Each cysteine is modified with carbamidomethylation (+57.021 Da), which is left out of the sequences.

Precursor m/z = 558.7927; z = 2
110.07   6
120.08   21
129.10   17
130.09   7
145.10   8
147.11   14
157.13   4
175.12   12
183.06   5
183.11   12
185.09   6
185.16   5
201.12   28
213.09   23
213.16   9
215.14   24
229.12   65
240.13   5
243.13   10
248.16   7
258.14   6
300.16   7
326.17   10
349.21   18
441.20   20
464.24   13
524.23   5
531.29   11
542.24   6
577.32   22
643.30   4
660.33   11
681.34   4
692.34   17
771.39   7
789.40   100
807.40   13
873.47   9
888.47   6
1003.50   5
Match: LDVPDIDTTK - 99%
Explained intensity: 67%
Cleavages seen: 9 of 9
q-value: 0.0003
Stretches of unproven order: none
Fragment annotation: {"147.11": "y1", "248.16": "y2", "349.21": "y3", "464.24": "y4", "577.32": "y5", "692.34": "y6", "789.40": "y7", "888.47": "y8", "1003.50": "y9", "229.12": "b2", "129.10": "y1-H2O", "130.09": "y1-NH3", "771.39": "y7-H2O", "201.12": "a2", "185.09": "internal-PD-CO", "213.09": "internal-PD", "326.17": "internal-PDI", "441.20": "internal-PDID", "542.24": "internal-PDIDT"}

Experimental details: The study's record names Spodoptera frugiperda and Trichoplusia ni. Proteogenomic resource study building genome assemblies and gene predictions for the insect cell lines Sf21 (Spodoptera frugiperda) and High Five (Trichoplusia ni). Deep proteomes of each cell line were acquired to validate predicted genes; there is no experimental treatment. The proteins underwent trypsin digestion. Note that fragments of known charge are reported as if singly charged.